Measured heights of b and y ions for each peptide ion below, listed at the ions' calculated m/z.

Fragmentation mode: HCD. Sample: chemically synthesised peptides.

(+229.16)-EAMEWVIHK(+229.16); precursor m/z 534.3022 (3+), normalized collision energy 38
257.17 100 y2 2+
313.71 19 y3 2+
359.21 8 b1
363.25 4 y4 2+
376.28 85 y1
430.25 13 b2
456.29 3 y5 2+
513.33 99 y2
561.29 20 b3
626.42 38 y3
690.33 80 b4
725.49 6 y4
876.41 42 b5
911.57 1 y5
975.48 20 b6
1088.56 4 b7

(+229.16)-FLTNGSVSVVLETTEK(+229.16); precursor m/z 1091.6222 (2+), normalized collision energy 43
376.28 58 y1
377.24 100 b1
490.32 53 b2
505.32 14 y2
591.37 24 b3
606.37 20 y3
705.41 17 b4
707.41 18 y4
762.43 18 b5
836.46 13 y5
849.47 33 b6
948.54 15 b7
949.54 16 y6
1035.57 29 b8
1048.61 8 y7
1134.64 6 b9
1233.70 8 b10
1234.71 10 y9

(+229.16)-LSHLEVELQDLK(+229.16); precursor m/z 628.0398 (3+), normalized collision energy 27
284.18 6 b3 2+
340.72 8 b4 2+
366.73 5 y4 2+
376.28 31 y1
405.24 58 b5 2+
423.27 6 y5 2+
430.29 1 b2
454.77 36 b6 2+
489.36 29 y2
519.30 100 b7 2+
537.32 1 y7 2+
567.35 12 b3
575.84 30 b8 2+
604.39 48 y3
639.87 15 b9 2+
680.43 5 b4
697.38 19 b10 2+
732.45 36 y4
753.92 2 b11 2+
809.47 7 b5
845.53 13 y5
908.54 4 b6
974.57 7 y6
1037.58 5 b7
1073.64 2 y7
1150.67 2 b8

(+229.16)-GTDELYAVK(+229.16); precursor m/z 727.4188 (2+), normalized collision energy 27
287.19 7 b1
376.28 66 y1
388.24 10 b2
475.34 30 y2
503.27 100 b3
546.38 34 y3
632.31 34 b4
709.44 37 y4
745.39 37 b5
822.53 24 y5
908.46 34 b6
951.57 68 y6
979.49 40 b7
1066.60 8 y7
1078.56 44 b8
1167.65 6 y8

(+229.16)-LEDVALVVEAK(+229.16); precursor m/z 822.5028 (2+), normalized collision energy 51
343.25 25 b1
376.28 12 y1
447.31 10 y2
472.30 20 b2
576.36 4 y3
587.32 100 b3
675.42 2 y4
686.39 26 b4
757.43 25 b5
870.51 6 b6

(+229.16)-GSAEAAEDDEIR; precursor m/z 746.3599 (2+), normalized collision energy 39
175.12 83 y1
287.19 15 b1
288.20 100 y2
374.22 19 b2
417.25 70 y3
445.26 21 b3
532.27 70 y4
574.30 56 b4
645.34 48 b5
647.30 21 y5
716.38 40 b6
776.34 4 y6
845.42 24 b7
847.38 10 y7
918.42 23 y8
960.45 34 b8
1047.46 6 y9
1075.47 47 b9
1118.50 8 y10
1204.52 35 b10
1205.53 22 y11